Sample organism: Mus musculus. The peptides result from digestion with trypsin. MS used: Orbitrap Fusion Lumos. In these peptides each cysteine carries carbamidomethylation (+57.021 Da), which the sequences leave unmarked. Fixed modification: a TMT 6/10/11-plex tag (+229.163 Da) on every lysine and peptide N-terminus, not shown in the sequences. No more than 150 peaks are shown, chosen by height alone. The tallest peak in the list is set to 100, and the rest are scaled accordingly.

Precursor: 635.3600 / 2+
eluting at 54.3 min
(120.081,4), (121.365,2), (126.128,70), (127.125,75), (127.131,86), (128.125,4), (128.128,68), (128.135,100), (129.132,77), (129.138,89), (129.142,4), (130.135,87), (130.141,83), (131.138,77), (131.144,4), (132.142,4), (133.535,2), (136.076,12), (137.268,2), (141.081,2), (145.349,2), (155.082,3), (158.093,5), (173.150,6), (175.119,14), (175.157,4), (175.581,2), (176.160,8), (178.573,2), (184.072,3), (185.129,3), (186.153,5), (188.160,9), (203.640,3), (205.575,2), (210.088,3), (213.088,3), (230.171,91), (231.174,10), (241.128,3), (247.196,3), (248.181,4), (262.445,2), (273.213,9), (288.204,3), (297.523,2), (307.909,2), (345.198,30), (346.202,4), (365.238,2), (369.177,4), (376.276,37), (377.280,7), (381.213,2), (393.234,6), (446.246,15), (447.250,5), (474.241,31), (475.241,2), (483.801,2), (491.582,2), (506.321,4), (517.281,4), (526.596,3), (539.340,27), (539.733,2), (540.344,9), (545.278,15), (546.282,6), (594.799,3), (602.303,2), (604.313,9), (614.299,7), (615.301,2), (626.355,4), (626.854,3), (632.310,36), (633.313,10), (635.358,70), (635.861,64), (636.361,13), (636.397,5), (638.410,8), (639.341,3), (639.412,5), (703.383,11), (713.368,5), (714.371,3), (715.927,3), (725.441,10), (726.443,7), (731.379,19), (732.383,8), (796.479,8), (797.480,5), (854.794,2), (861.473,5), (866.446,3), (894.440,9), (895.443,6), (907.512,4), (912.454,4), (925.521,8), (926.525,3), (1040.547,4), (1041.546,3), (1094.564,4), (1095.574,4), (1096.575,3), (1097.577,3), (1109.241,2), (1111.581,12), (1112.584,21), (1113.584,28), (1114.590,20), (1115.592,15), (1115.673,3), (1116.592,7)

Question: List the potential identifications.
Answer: DEASVYK - very strong

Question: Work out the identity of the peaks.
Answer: 376.276 (y1), 539.340 (y2), 638.410 (y3), 725.441 (y4), 796.479 (y5), 925.521 (y6), 345.198 (b1), 474.241 (b2), 545.278 (b3), 632.310 (b4), 731.379 (b5), 894.440 (b6), 907.512 (y6-H2O), 614.299 (b4-H2O), 713.368 (b5-H2O), 446.246 (a2), 517.281 (a3), 604.313 (a4), 703.383 (a5), 866.446 (a6), 626.355 (p-H2O++), 635.358 (p++), 136.076 (immonium Y), 230.171 (intact tag), 126.128 (reporter), 127.125 (reporter), 127.131 (reporter), 128.125 (reporter), 128.128 (reporter), 128.135 (reporter), 129.132 (reporter), 129.138 (reporter), 129.142 (reporter), 130.135 (reporter), 130.141 (reporter), 131.138 (reporter), 131.144 (reporter), 132.142 (reporter iso1), 231.174 (intact tag iso1), 346.202 (b1 iso1), 377.280 (y1 iso1), 447.250 (a2 iso1), 475.241 (b2 iso1), 540.344 (y2 iso1), 546.282 (b3 iso1), 615.301 (b4-H2O iso1), 626.854 (p-H2O++ iso1), 633.313 (b4 iso1), 635.861 (p++ iso1), 636.361 (p++ iso2), 639.412 (y3 iso1), 714.371 (b5-H2O iso1), 726.443 (y4 iso1), 732.383 (b5 iso1), 797.480 (y5 iso1), 895.443 (b6 iso1), 926.525 (y6 iso1)